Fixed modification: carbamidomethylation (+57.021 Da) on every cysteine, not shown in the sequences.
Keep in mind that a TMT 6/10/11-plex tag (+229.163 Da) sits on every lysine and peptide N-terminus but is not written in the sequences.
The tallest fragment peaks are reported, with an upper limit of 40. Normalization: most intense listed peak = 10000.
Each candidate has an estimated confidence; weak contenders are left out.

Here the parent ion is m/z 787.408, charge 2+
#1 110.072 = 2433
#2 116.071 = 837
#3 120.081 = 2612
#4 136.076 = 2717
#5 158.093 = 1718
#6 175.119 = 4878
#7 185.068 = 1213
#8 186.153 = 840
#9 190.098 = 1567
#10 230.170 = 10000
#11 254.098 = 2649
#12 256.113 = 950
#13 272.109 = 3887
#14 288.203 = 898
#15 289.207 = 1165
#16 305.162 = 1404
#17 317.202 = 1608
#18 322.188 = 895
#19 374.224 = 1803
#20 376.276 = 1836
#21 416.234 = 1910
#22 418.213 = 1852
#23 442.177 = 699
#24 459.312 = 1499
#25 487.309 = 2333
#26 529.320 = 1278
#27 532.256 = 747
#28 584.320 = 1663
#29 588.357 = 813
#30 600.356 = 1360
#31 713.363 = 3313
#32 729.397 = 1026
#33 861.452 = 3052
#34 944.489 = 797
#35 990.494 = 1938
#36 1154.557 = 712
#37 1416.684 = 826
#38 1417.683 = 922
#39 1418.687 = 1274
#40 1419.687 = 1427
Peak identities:
* 230.17 = tag ion
* 175.12 = y1+
* 713.36 = y5+
* 861.45 = b7+
* 136.08 = imm Y
* 120.08 = imm F
* 487.31 = b3+
* 990.49 = b8+
* 374.22 = b2+
* 158.09 = y1-NH3+
* 584.32 = y4+
* 317.20 = b1+
* 459.31 = a3+
* 305.16 = y2-NH3+
* 289.21 = a1+
* 322.19 = y2+
* 588.36 = b4+
Candidate: SGLTTGDEYVFR
Confidence: 99%
Alternative assignments: none in contention
Formula: C67[13C]4H109N16[15N]O23
Share of listed intensity explained: 58%
Protein: Titin (Ttn, A2ASS6)
Residues: 27934-27945
Species: Mus musculus
Neutral mass: 1572.801 Da
Cleavage: one end was not made by the enzyme
Order taken from the database: T5-D7, Y9-V10

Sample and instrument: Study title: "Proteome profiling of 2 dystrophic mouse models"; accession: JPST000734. The analysed material came from Mus musculus. Conditions of this sample: strain: C57BL/6 background; material: tibialis anterior muscle; health: mixed: healthy and Duchenne muscular dystrophy models; time: 80 weeks of age; multiplexed genotypes: wild type, mdx, mdx52 (3 mice each); fraction: IEF fraction 37. Cleaved with trypsin. Acquisition: HCD on Q Exactive.